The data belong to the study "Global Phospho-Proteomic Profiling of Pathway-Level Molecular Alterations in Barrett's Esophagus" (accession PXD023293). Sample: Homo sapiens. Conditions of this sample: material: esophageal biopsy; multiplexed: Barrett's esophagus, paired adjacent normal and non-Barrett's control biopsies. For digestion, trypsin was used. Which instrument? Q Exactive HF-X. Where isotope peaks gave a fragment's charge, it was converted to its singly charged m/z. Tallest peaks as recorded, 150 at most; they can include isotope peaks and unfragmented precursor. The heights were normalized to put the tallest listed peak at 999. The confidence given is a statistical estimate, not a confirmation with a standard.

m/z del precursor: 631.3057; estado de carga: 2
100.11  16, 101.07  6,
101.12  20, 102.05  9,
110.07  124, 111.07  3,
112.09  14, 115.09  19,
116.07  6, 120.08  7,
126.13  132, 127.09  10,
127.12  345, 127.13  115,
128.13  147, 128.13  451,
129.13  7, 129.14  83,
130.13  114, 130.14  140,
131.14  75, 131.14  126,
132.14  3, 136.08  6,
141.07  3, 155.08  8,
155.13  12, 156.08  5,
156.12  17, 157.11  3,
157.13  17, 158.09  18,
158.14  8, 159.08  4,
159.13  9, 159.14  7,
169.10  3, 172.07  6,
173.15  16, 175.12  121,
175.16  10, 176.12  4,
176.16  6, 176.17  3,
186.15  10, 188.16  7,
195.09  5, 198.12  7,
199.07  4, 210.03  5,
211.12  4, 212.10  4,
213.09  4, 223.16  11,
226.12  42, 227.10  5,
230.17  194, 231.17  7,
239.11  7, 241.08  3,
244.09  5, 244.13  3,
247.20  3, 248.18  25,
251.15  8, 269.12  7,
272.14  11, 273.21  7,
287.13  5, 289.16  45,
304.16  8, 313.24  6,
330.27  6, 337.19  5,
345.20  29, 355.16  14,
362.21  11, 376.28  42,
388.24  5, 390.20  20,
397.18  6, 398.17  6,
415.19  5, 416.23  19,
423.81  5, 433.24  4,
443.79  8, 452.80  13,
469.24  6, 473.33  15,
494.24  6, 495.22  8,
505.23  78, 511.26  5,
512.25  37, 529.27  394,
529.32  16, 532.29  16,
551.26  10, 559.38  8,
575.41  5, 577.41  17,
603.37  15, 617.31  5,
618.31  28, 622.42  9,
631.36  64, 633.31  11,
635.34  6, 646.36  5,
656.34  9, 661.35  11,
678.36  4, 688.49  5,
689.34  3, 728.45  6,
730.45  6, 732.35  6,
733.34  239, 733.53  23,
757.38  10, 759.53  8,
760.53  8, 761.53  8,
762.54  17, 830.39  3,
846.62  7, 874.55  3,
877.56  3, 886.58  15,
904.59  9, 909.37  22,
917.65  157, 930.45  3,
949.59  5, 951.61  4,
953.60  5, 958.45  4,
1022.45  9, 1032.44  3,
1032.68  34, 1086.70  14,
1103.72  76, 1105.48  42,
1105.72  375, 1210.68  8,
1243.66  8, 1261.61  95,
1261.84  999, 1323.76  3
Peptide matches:
1) [TMT6plex]-C[Carbamidomethyl]DLDPQER (confidence 95%)
Mods: a TMT 6/10/11-plex tag on the N-terminus and carbamidomethylation on C1
Monoisotopic mass: 1260.5971 Da
Share of listed intensity explained: 52%
Backbone bonds with an ion: 7 of 7
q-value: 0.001
Source protein: Tensin-1 (TNS1, Q9HBL0)
Taxon: Homo sapiens
Observed mass: 1260.597 Da
Residues whose order the peaks leave open: none
Explained peaks: 101.07 = imm Q | 102.05 = imm E | 112.09 = imm R-NH3 | 126.13 = tag reporter | 127.12 = tag reporter | 127.13 = tag reporter | 128.13 = tag reporter | 128.13 = tag reporter | 129.13 = tag reporter | 129.14 = tag reporter | 130.13 = tag reporter | 130.14 = tag reporter | 131.14 = tag reporter | 131.14 = tag reporter | 132.14 = tag reporter isotope | 157.11 = y1-H2O | 158.09 = y1-NH3 | 175.12 = y1 | 176.12 = y1 isotope | 230.17 = intact tag | 231.17 = intact tag isotope | 287.13 = y2-NH3 | 304.16 = y2 | 355.16 = internal PQE | 362.21 = a1 | 390.20 = b1 | 415.19 = y3-NH3 | 505.23 = b2 | 511.26 = y4-H2O | 512.25 = y4-NH3 | 529.27 = y4 | 618.31 = b3 | 733.34 = b4 | 757.38 = y6 | 830.39 = b5 | 930.45 = a6 | 958.45 = b6 | 1261.61 = prec